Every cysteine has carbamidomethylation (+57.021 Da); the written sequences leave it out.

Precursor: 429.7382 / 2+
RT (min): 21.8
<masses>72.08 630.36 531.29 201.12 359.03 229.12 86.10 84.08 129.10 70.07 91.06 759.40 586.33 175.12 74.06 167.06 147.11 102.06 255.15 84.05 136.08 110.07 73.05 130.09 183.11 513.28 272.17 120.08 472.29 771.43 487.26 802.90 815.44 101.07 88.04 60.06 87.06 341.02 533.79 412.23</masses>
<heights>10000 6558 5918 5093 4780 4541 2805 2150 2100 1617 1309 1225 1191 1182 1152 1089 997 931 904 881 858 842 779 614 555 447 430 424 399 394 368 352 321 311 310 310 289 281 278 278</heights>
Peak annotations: 72.08 (V immonium); 630.36 (y6); 531.29 (y5); 201.12 (a2); 229.12 (b2); 70.07 (P immonium); 759.40 (y7); 175.12 (y1); 74.06 (T immonium); 102.06 (E immonium); 255.15 (y2-NH3); 84.05 (E-H2O immonium); 513.28 (y5-H2O); 272.17 (y2); 412.23 (y4-H2O)
Matches:
1. VEVTGTPR, 0.99
PTMs: none
Formula: C36H63N11O13
Monoisotopic mass: 857.4607 Da
Error: +1.4 ppm
Share of listed intensity explained: 63%
Bond coverage: 5 of 7
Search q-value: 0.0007
Observed mass: 857.462 Da
Order taken from the database: T4-T6

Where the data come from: The biological material was derived from Schistosoma mansoni. Sample details: material: esophageal fragment; time: adult, 45 days after mouse infection. Enzymatic digestion was performed using trypsin.